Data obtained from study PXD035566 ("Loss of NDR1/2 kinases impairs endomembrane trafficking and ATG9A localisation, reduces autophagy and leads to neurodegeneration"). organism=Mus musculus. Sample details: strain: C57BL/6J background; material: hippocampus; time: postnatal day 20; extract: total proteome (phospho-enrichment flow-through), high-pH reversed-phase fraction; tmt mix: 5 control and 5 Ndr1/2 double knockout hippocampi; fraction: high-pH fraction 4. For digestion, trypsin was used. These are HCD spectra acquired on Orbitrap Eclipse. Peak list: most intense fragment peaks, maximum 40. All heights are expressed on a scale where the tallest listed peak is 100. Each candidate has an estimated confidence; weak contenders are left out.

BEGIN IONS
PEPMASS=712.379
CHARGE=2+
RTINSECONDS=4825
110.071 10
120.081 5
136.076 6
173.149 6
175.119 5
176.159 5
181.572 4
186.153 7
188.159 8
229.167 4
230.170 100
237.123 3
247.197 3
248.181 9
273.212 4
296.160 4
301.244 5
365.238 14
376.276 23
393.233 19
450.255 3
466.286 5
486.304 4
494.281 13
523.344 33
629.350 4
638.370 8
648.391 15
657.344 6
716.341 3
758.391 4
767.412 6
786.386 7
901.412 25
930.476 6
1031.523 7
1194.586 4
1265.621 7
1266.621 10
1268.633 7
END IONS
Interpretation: [TMT6plex]-YTYEDFK[TMT6plex] (99%)
Modified residues: a TMT 6/10/11-plex tag on the N-terminus and a TMT 6/10/11-plex tag on K7
Calculated mass: 1422.7437 Da
Matched intensity: 69%
Backbone bonds with an ion: 6 of 6
Protein match: Receptor-type tyrosine-protein phosphatase eta (Ptprj, Q64455)
Taxon: Mus musculus
Precursor neutral mass: 1422.743 Da
Order not shown by the fragments: none
Assigned peaks: 120.081 imm(F), 136.076 imm(Y), 230.170 cleaved tag, 365.238 a1, 376.276 y1, 393.233 b1, 466.286 a2, 494.281 b2, 523.344 y2, 629.350 a3, 638.370 y3, 657.344 b3, 758.391 a4, 767.412 y4, 786.386 b4, 901.412 b5, 930.476 y5, 1031.523 y6